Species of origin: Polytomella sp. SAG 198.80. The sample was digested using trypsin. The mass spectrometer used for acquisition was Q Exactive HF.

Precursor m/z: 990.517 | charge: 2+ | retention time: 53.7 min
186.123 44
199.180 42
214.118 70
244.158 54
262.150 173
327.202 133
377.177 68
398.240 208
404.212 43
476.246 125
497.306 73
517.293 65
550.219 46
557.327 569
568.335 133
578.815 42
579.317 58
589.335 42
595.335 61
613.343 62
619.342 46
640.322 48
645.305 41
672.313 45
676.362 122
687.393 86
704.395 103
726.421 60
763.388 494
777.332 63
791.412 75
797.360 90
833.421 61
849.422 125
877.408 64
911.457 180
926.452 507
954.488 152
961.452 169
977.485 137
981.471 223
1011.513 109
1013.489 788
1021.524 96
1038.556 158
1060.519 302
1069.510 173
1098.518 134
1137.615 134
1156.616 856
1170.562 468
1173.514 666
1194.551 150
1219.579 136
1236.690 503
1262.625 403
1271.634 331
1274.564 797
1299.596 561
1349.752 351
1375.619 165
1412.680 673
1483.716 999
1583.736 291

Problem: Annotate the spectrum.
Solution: [(557.327, "y5"), (704.395, "y6"), (791.412, "y7"), (954.488, "y8"), (1069.510, "y9"), (1170.562, "y10"), (1299.596, "y11"), (1412.680, "y12"), (1483.716, "y13"), (214.118, "b2"), (327.202, "b3"), (398.240, "b4"), (497.306, "b5"), (568.335, "b6"), (186.123, "a2")]

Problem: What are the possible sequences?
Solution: NVLAVAIETDYSFPLAEK
Match probability: 0.99
Likely also present: ILTGDIRPGDVVIMDVDPDGSIAVLAGEK, 3+, precursor 989.19. Ions: y4 404.212, y5 517.293, b10 1038.556, b11 1137.615, y12 1156.616, b12 1236.690, y13 1271.634